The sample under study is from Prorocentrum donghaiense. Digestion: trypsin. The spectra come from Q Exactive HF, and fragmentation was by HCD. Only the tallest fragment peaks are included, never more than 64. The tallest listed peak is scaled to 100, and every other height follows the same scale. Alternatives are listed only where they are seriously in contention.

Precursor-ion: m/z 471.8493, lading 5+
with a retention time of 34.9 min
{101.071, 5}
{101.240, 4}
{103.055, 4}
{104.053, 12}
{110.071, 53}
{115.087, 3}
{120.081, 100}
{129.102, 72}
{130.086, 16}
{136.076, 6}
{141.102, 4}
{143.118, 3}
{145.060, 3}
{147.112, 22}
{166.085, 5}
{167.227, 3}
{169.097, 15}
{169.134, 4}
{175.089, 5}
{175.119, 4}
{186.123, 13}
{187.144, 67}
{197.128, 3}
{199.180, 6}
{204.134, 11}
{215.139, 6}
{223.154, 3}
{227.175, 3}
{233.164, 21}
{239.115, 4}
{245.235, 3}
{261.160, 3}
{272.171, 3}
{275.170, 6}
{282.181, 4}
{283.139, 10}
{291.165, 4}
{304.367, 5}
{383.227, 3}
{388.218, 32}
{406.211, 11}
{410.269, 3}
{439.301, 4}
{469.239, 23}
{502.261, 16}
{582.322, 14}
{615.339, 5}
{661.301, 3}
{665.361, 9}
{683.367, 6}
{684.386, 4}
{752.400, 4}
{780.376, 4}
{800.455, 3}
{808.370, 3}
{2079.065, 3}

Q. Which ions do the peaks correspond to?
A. 120.081 imm F | 129.102 y_1-H2O | 187.144 int. LT-CO | 110.071 imm H | 388.218 y_4 | 469.239 b_5 | 147.112 y_1 | 233.164 int. LF-CO | 502.261 y_5 | 130.086 y_1-NH3 | 169.097 int. PA | 582.322 b_6 | 186.123 y_2-H2O | 204.134 y_2 | 283.139 b_3-H2O | 665.361 b_7-H2O | 683.367 b_7 | 215.139 int. LT | 615.339 y_6 | 141.102 int. PA-CO | 752.400 y_7 | 282.181 int. PAL | 291.165 y_3 | 145.060 a_2 | 197.128 int. LT-H2O | 261.160 int. LF | 383.227 int. PALT

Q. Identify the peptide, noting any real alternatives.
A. N(deam)GKPALTLFGDHTHLHINPSGK
Probability: 95%

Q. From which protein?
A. methionine adenosyltransferase (PCOR1329_LOCUS9940, A0ABN9Q9A3, Prorocentrum cordatum), residues 310 to 331; it is shared, with other genes numbering 5.